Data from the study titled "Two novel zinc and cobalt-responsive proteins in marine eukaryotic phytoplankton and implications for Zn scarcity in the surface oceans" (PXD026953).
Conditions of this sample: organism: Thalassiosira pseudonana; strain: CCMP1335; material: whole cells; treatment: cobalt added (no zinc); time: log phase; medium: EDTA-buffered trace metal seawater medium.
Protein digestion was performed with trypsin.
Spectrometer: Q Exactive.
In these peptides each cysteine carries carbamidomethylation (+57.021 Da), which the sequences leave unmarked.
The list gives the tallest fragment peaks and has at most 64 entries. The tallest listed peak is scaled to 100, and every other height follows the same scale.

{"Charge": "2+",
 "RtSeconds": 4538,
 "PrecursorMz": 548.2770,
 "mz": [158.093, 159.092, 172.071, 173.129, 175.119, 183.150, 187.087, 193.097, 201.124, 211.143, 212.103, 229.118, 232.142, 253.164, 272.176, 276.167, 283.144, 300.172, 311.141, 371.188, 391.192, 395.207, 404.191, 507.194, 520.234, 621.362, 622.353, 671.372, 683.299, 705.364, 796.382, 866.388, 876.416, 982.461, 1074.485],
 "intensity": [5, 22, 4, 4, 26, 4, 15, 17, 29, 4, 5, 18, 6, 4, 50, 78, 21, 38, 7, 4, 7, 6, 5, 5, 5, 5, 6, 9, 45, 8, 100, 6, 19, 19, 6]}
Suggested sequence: IWLYEDTR (high, 99%)
Modified residues: none
Formula: C51H74N12O15
Error: -0.2 ppm
Cleavages seen: 7 of 7
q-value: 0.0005
Explained peaks: y1-NH3 = 158.093, Imm-W = 159.092, y1 = 175.119, a2 = 272.176, y2 = 276.167, b2 = 300.172, y3 = 391.192, y4 = 520.234, y5 = 683.299, b5 = 705.364, y6 = 796.382, y7 = 982.461